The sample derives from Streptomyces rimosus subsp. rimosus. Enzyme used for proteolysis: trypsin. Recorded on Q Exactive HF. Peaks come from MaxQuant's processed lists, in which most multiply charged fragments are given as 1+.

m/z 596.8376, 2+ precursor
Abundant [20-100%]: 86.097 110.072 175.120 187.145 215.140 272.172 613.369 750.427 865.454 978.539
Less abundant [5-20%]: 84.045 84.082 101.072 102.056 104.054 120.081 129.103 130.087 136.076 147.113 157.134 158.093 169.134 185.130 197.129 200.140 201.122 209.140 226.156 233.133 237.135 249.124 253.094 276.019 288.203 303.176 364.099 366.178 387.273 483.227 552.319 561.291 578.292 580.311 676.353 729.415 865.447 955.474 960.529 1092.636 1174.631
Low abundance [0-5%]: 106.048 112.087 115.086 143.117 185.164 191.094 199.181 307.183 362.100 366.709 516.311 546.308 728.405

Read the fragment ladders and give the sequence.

From precursor m/z 596.8376 and charge 2+, the neutral mass comes to 1191.661 Da.

y ions: C-terminus first, starting mass water plus a proton (19.018):
y1 175.120: +156.102 = R
y2 288.203: +113.083 = L/I
y3 387.273: +99.070 = V
y4 516.311: +129.038 = E
y5 613.369: +97.058 = P
y6 750.427: +137.058 = H
y7 865.454: +115.027 = D
y8 978.539: +113.085 = L/I
The whole peptide (MH+) lies 214.13 above the last y ion, matching a gap that could be L/I + T

With a proton (1.007) as the starting point, the b ladder from the N-terminus reads:
b2 215.140: +214.133 = a gap that could be L/I + T
b? 580.311: +365.171 = an unassigned stretch

Putting the steps together: <gap 214.133>LDHPEVLR. This is not a full sequence. L is written for L/I.

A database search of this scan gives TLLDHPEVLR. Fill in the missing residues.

214.133 = TL (calculated 214.132)
Total: 1191.661 Da calculated, 1191.661 Da from the precursor.

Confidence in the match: confident
Assigned peaks:
84.045	Imm-E-H2O
86.097	Imm-L/I
102.056	Imm-E
110.072	Imm-H
112.087	Imm-R-NH3
158.093	y1-NH3
175.120	y1
187.145	a2
197.129	b2-H2O
215.140	b2
253.094	int DH
288.203	y2
366.178	int LDH
366.709	y6-H2O^2+
387.273	y3
516.311	y4
552.319	a5
580.311	b5
613.369	y5
750.427	y6
865.454	y7
960.529	y8-H2O
978.539	y8